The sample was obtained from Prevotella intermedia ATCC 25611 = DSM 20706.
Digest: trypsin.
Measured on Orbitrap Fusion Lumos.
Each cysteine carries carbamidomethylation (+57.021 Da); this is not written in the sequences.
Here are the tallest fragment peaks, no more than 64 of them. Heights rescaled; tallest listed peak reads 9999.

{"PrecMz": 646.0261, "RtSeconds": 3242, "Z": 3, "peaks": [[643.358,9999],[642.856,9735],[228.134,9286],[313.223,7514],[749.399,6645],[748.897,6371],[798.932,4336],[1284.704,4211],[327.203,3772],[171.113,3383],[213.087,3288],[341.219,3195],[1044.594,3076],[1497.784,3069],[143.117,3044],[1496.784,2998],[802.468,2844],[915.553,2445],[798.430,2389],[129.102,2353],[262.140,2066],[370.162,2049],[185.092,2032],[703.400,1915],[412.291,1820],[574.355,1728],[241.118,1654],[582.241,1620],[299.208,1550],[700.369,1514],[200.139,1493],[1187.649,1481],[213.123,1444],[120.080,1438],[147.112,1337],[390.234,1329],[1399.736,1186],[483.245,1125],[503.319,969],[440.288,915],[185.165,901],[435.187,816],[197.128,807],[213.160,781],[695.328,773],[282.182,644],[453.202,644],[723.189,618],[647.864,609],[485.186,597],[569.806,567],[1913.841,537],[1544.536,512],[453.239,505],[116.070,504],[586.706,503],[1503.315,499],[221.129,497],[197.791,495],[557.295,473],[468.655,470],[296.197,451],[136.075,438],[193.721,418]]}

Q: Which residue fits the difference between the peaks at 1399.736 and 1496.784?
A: Peak-to-peak difference 97.048; matches proline (P), residue mass 97.053.

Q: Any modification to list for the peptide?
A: Yes (methylation on E9).

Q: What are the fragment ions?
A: y1 +K at 147.112, y2 +D at 262.140, y3 +K at 390.234, y4 +L at 503.319, y5 +A at 574.355, y6 +E at 703.400, y7 +V at 802.468, y8 +I at 915.553, y9 +E at 1044.594, y10 +E[+14.0157] at 1187.649, y11 +P at 1284.704, y11++ at 642.856, y12 +D at 1399.736, y12++ at 700.369, y13 +P at 1496.784, y13++ at 748.897, y14++ +V at 798.430, b2 +LG at 171.113, b3 +G at 228.134, b4 +I at 341.219, b5 +V at 440.288, y1-H2O at 129.102, a2 at 143.117, a3 at 200.139, a4 at 313.223, a5 at 412.291, internal-PD-CO at 185.092, internal-IV-CO at 185.165, internal-VP at 197.128, internal-PD at 213.087, internal-PE[+14.0157]-CO at 213.123, internal-IV at 213.160, internal-PE[+14.0157] at 241.118, internal-GGIV at 327.203, internal-PE[+14.0157]E at 370.162, internal-PDPE[+14.0157] at 453.202, internal-PE[+14.0157]EI at 483.245, internal-DPE[+14.0157]E at 485.186, internal-PDPE[+14.0157]E at 582.241, internal-PDPE[+14.0157]EI at 695.328, y11++ 13C at 643.358, y13++ 13C at 749.399, y14++ 13C at 798.932, y13 13C at 1497.784

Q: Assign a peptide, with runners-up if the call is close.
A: {"LGGIVPDPE[+14.0157]EIVEALKDK": "strong"}

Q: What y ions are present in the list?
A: y1, y2, y3, y4, y5, y6, y7, y8, y9, y10, y11, y12, y13 and y14.

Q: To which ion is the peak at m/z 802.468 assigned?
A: Identity of m/z 802.468: y7 - the last 7 residues (VEALKDK), charge 1+.

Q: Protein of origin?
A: 2-oxoglutarate oxidoreductase alpha subunit (CTM46_07445, A0A0S3UI63), residues 341 to 358 (not unique: other genes encoding it, 12).

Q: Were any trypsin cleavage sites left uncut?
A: 1, namely after K16.